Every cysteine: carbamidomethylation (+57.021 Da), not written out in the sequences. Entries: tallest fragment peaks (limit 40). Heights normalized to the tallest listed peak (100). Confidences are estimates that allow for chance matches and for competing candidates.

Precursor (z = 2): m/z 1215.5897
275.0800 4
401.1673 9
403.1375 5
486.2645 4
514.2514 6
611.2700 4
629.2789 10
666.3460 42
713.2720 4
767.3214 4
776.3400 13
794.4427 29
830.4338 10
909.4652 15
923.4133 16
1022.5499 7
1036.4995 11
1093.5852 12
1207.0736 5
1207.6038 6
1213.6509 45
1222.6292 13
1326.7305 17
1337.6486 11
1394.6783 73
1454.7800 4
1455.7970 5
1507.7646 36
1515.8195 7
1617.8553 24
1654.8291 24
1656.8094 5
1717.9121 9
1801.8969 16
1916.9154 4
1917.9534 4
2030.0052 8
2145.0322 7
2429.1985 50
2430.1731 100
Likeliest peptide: GVEDLDFFIGDEAIDKPSYATK
Probability: 0.99
Not ruled out: n/a
PTMs: none
Formula: C110H164N24O38
Theoretical neutral mass: 2429.1638 Da
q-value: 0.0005
Residues whose order the peaks leave open: G1-E3, P17-K22
Peak identities:
401.1673,b4
514.2514,b5
611.2700,b6-H2O
629.2789,b6
666.3460,y6
776.3400,b7
794.4427,y7
909.4652,y8
923.4133,b8
1022.5499,y9
1036.4995,b9
1093.5852,y10
1207.0736,precursor-NH3^2
1222.6292,y11
1337.6486,y12
1394.6783,y13
1507.7646,y14
1654.8291,y15
1801.8969,y16
1916.9154,y17
2030.0052,y18
2145.0322,y19
2430.1731,precursor

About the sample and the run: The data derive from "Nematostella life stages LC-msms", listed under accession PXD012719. The sample analysed here came from Nematostella vectensis. Protein cleavage by trypsin. Recorded on Q Exactive. Fragment peaks have been charge-reduced to 1+ wherever their charge could be determined.